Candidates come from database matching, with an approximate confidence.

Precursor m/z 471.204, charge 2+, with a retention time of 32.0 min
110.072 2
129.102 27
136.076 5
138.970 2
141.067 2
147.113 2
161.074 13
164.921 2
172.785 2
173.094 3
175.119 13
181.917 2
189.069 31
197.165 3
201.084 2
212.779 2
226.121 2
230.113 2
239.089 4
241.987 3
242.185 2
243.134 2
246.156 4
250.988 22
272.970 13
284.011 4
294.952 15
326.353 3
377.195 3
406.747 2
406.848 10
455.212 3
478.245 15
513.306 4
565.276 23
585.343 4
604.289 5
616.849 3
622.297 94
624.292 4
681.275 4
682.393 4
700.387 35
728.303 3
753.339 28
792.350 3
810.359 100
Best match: MGMGSTMAR
Assignment confidence: high
Modifications: none | Elemental formula: C35H64N12O12S3 | Calculated mass: 940.3929 Da | Matched intensity: 62% | Cleavages seen: 8 of 8 | Organism: Homo sapiens
Ions assigned: 175.119 y(1) +R, 246.156 y(2) +A, 377.195 y(3) +M, 478.245 y(4) +T, 565.276 y(5) +S, 622.297 y(6) +G, 753.339 y(7) +M, 810.359 y(8) +G, 189.069 b(2) +MG, 604.289 y(6)-18, 792.350 y(8)-18, 161.074 a(2)

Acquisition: The analysed material came from Homo sapiens. Fragmentation mode: HCD.